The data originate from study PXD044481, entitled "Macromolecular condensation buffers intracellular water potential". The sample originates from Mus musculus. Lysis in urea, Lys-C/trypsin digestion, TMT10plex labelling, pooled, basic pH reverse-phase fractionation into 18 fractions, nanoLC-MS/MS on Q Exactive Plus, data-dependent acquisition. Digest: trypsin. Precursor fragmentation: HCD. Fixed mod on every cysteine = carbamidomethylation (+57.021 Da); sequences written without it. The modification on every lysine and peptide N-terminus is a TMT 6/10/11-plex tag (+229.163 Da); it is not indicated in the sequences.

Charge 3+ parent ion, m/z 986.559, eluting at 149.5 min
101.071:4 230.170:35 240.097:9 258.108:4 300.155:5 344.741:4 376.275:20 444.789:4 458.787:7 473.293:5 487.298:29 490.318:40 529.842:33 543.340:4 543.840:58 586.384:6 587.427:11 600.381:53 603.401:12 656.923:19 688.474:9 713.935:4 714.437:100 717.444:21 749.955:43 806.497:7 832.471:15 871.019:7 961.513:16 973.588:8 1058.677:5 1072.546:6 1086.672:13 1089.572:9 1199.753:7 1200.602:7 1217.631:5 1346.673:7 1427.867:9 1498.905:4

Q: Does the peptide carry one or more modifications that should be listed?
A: No.

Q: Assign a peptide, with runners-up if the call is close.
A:
#1 KTPMGIILDALEQQEDNINK 99%

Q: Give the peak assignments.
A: 376.275 = y1 +K, 490.318 = y2 +N, 603.401 = y3 +I, 717.444 = y4 +N, 832.471 = y5 +D, 961.513 = y6 +E, 1089.572 = y7 +Q, 1217.631 = y8 +Q, 1346.673 = y9 +E, 587.427 = b1 +K, 688.474 = b2 +T, 344.741 = b2^2, 458.787 = b4^2 +PM, 973.588 = b5 +G, 487.298 = b5^2, 1086.672 = b6 +I, 543.840 = b6^2, 1199.753 = b7 +I, 600.381 = b7^2, 656.923 = b8^2 +L, 1427.867 = b9 +D, 714.437 = b9^2, 1498.905 = b10 +A, 749.955 = b10^2, 806.497 = b11^2 +L, 871.019 = b12^2 +E, 473.293 = y2-NH3, 1072.546 = y7-NH3, 1200.602 = y8-NH3, 1058.677 = a6, 240.097 = EQ-H2O internal, 258.108 = EQ internal, 300.155 = LDA internal, 101.071 = immonium Q, 230.170 = cleaved tag

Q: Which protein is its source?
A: PRA1 family protein 3 (Arl6ip5, Q8R5J9), residues 159 to 178.

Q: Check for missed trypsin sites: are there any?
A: Missed after K1; count 1.

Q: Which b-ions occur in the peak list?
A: b1, b2, b4, b5, b6, b7, b8, b9, b10, b11 and b12.

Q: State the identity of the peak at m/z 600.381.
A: The signal at m/z 600.381 corresponds to b7^2, namely the first 7 residues (KTPMGII), charge 2+.